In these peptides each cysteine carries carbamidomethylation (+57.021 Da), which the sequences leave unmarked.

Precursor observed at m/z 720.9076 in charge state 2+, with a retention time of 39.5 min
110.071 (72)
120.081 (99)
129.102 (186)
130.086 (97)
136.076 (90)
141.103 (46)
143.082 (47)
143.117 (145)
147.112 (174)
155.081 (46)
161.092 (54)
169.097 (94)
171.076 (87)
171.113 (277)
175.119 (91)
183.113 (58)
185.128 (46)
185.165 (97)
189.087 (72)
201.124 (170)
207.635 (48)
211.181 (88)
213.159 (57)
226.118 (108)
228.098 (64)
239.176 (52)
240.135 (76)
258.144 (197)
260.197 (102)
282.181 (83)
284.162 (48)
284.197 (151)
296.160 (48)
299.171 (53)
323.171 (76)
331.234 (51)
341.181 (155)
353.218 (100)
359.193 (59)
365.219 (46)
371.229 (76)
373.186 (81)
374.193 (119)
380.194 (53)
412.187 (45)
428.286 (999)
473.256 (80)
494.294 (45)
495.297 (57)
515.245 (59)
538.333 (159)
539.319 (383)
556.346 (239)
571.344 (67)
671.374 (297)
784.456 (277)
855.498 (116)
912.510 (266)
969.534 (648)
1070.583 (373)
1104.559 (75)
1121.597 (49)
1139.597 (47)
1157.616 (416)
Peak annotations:
y1	147.112
y2	260.197
y3	331.234
y4	428.286
y5	556.346
y6	671.374
y7	784.456
y8	855.498
y9	912.510
y10	969.534
y11	1070.583
y12	1157.616
b2	171.113
b3	284.197
b4	371.229
y1-H2O	129.102
y1-NH3	130.086
y5-NH3	539.319
y12-H2O	1139.597
b4-H2O	353.218
a2	143.117
internal PA-CO	141.103
internal ST-CO	161.092
internal PA	169.097
internal ST-H2O	171.076
internal IS-H2O	183.113
internal AL	185.128
internal ST	189.087
internal IS	201.124
internal QP	226.118
internal GIS-H2O	240.135
internal GIS	258.144
internal PAL	282.181
internal GGAL	299.171
internal GIST	359.193
Best candidate: LGISTGGALDQPALK
Reliability: near certain
Precursor error: +1.6 ppm | Backbone bonds with an ion: 13 of 14 | Order not fixed by the main ion series: L1-G2

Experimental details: Enzymatic digestion was performed using trypsin. Setup: Q Exactive, HCD.